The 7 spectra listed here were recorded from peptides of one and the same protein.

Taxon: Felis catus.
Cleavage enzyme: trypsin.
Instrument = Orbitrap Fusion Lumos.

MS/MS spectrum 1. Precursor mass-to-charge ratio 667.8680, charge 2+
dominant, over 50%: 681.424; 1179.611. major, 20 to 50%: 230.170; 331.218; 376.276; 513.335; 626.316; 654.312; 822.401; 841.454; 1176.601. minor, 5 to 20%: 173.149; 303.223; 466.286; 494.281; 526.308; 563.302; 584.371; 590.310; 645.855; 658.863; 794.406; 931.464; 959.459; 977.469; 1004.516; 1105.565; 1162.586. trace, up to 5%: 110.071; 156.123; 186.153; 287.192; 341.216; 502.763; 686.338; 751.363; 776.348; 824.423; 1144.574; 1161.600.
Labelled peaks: 376.276 = y1 | 513.335 = y2 | 584.371 = y3 | 681.424 = y4 | 341.216 = y4++ | 841.454 = y5 | 1004.516 = y6 | 502.763 = y6++ | 331.218 = b1 | 494.281 = b2 | 654.312 = b3 | 751.363 = b4 | 822.401 = b5 | 959.459 = b6 | 824.423 = y5-NH3 | 303.223 = a1 | 466.286 = a2 | 626.316 = a3 | 794.406 = a5 | 931.464 = a6 | 658.863 = precursor-H2O++ | 110.071 = H immonium | 230.170 = whole tag
Putative IDs:
1. (+229.16)-TYC(+57.02)PAHK(+229.16)	0.99

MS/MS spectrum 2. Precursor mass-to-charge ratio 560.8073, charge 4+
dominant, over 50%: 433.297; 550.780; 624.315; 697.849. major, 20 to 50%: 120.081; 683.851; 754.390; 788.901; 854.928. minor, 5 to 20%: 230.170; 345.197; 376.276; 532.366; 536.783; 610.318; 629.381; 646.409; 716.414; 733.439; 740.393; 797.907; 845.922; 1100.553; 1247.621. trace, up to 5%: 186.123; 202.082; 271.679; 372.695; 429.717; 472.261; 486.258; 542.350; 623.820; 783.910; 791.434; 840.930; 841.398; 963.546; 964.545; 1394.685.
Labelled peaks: 376.276 = y1 | 433.297 = y2 | 532.366 = y3 | 646.409 = y4 | 733.439 = y5 | 345.197 = b1 | 372.695 = b4++ | 429.717 = b5++ | 486.258 = b6++ | 1100.553 = b7 | 550.780 = b7++ | 1247.621 = b8 | 624.315 = b8++ | 1394.685 = b9 | 697.849 = b9++ | 754.390 = b10++ | 797.907 = b11++ | 854.928 = b12++ | 629.381 = y4-NH3 | 716.414 = y5-NH3 | 841.398 = b5-NH3 | 788.901 = b11-H2O++ | 845.922 = b12-H2O++ | 202.082 = internal SN | 120.081 = F immonium | 230.170 = whole tag
Putative IDs:
1. (+229.16)-DQRDNLEFFLSNVGK(+229.16)	0.99

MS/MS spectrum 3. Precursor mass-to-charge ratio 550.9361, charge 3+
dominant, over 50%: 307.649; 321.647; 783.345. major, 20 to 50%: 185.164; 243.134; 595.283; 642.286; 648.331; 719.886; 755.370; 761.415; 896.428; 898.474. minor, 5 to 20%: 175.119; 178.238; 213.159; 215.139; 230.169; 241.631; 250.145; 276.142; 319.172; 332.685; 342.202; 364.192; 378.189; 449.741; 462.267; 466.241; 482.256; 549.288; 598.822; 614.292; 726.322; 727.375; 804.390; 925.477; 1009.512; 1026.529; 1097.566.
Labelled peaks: 175.119 = y1 | 319.172 = y3 | 466.241 = y4 | 595.283 = y5 | 726.322 = y6 | 783.345 = y7 | 896.428 = y8 | 1009.512 = y9 | 482.256 = b2 | 241.631 = b2++ | 642.286 = b3 | 321.647 = b3++ | 755.370 = b4 | 378.189 = b4++ | 925.477 = b6 | 614.292 = a3 | 727.375 = a4 | 230.169 = whole tag
Putative IDs:
1. (+229.16)-HDC(+57.02)LLGMEFSGR	0.99

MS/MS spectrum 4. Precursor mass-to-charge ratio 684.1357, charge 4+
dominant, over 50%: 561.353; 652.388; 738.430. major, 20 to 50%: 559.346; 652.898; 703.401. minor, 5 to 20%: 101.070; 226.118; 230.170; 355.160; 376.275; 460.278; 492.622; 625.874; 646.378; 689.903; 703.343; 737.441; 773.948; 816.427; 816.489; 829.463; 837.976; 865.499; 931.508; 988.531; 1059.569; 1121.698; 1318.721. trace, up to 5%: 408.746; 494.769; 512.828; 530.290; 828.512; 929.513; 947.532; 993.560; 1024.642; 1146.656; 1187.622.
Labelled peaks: 1024.642 = y7 | 512.828 = y7++ | 1121.698 = y8 | 561.353 = y8++ | 625.874 = y9++ | 689.903 = y10++ | 738.430 = y11++ | 492.622 = y11+++ | 773.948 = y12++ | 837.976 = y13++ | 460.278 = b2 | 559.346 = b3 | 646.378 = b4 | 703.401 = b5 | 816.489 = b6 | 931.508 = b7 | 988.531 = b8 | 1059.569 = b9 | 1187.622 = b10 | 829.463 = y13-NH3++ | 226.118 = internal PQ | 355.160 = internal PQE | 101.070 = Q immonium | 230.170 = whole tag
Putative IDs:
1. (+229.16)-MVVSGLDGAQAPQEPPK(+229.16)QGLPR	0.99

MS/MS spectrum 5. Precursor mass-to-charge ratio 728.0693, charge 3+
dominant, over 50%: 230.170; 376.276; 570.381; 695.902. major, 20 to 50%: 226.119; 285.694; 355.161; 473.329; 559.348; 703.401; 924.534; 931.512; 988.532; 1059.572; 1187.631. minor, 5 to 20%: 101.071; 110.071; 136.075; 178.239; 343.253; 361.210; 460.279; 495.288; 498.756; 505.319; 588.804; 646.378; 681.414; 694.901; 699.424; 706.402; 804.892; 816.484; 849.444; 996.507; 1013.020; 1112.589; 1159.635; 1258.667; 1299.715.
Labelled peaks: 376.276 = y1 | 473.329 = y2 | 570.381 = y3 | 285.694 = y3++ | 699.424 = y4 | 924.534 = y6 | 361.210 = b1 | 460.279 = b2 | 559.348 = b3 | 646.378 = b4 | 703.401 = b5 | 816.484 = b6 | 931.512 = b7 | 988.532 = b8 | 1059.572 = b9 | 1187.631 = b10 | 1258.667 = b11 | 681.414 = y4-H2O | 1159.635 = a10 | 226.119 = internal PQ | 355.161 = internal PQE | 101.071 = Q immonium | 230.170 = whole tag
Putative IDs:
1. (+229.16)-MVVSGLDGAQAPQEPPK(+229.16)	0.99

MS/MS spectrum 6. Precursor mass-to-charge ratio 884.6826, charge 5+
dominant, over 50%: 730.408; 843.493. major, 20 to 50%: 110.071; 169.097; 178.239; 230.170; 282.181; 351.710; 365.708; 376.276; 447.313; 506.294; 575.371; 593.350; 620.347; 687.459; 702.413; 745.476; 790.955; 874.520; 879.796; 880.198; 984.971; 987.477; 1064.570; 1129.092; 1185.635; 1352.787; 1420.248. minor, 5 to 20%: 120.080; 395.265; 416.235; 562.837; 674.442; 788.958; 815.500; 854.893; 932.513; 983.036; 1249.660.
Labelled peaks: 376.276 = y1 | 447.313 = y2 | 575.371 = y3 | 674.442 = y4 | 745.476 = y5 | 874.520 = y6 | 788.958 = y12++ | 932.513 = y15++ | 983.036 = y16++ | 1064.570 = y17++ | 1129.092 = y18++ | 1185.635 = y19++ | 1249.660 = y20++ | 1420.248 = y23++ | 593.350 = b3 | 730.408 = b4 | 365.708 = b4++ | 843.493 = b5 | 506.294 = b7++ | 562.837 = b8++ | 790.955 = b12++ | 702.413 = a4 | 815.500 = a5 | 169.097 = internal PA | 282.181 = internal IPA | 395.265 = internal IPAL | 110.071 = H immonium | 230.170 = whole tag
Putative IDs:
1. (+229.16)-LYSHIPALLNTQPMLQLEYTATDRHPQALEAVQAK(+229.16)	0.99

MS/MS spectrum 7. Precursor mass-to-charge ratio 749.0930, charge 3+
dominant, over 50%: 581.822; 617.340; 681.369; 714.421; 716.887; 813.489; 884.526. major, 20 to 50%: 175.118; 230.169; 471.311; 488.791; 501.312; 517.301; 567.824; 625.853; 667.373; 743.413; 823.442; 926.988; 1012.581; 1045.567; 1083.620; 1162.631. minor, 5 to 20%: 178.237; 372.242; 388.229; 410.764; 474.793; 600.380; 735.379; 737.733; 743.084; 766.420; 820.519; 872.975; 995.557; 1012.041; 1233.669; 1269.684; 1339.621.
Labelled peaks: 175.118 = y1 | 388.229 = y3 | 501.312 = y4 | 600.380 = y5 | 714.421 = y6 | 813.489 = y7 | 884.526 = y8 | 1012.581 = y9 | 1083.620 = y10 | 1269.684 = y12 | 488.791 = b6++ | 517.301 = b7++ | 1162.631 = b8 | 581.822 = b8++ | 1233.669 = b9 | 617.340 = b9++ | 681.369 = b10++ | 716.887 = b11++ | 766.420 = b12++ | 823.442 = b13++ | 872.975 = b14++ | 995.557 = y9-NH3 | 743.084 = precursor-H2O+++ | 743.413 = precursor-NH3+++ | 230.169 = whole tag
Putative IDs:
1. (+229.16)-RVYSLQGEAQAVNVLVNR	0.99

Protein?
Fatty acid synthase (FASN, A0ABI7YDG3).